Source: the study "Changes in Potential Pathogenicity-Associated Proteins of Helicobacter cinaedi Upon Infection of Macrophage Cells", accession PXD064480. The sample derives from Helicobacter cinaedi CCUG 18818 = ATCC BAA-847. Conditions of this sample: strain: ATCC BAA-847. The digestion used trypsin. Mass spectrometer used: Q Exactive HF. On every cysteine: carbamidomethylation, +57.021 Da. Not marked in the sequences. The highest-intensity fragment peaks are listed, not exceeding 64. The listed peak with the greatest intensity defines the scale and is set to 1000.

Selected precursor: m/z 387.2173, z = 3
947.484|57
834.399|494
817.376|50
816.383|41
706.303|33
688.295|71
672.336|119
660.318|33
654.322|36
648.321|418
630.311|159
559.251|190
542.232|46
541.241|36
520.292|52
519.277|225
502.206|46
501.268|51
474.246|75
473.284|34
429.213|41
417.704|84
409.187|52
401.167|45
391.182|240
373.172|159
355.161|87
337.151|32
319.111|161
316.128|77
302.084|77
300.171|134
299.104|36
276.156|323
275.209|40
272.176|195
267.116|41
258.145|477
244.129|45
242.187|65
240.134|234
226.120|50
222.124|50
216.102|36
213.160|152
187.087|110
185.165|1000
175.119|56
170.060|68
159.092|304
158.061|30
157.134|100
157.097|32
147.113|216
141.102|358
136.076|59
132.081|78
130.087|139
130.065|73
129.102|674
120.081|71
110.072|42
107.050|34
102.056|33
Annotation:
* 147.113 = y1
* 276.156 = y2
* 391.182 = y3
* 519.277 = y4
* 648.321 = y5
* 834.399 = y6
* 417.704 = y6 2+
* 947.484 = y7
* 474.246 = y7 2+
* 213.160 = b2
* 129.102 = y1-H2O
* 130.087 = y1-NH3
* 258.145 = y2-H2O
* 373.172 = y3-H2O
* 187.087 = y3-H2O 2+
* 501.268 = y4-H2O
* 630.311 = y5-H2O
* 816.383 = y6-H2O
* 817.376 = y6-NH3
* 409.187 = y6-NH3 2+
* 185.165 = a2
* 244.129 = KD internal
* 272.176 = LW-CO internal
* 300.171 = LW internal
* 316.128 = WE internal
* 429.213 = LWE internal
* 559.251 = WEKD internal
* 102.056 = Imm-E
* 159.092 = Imm-W
Putative peptide: LVLWEKDEK (0.99)
Chemical formula: C54H86N12O16
Theoretical neutral mass: 1158.6285 Da
Error: +1.4 ppm
Intensity explained: 72%
Bond coverage: 7 of 8
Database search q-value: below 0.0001
From protein: Multifunctional fusion protein (rpoB, A0ABN0B7Z4)
Residues whose order the peaks leave open: L1-V2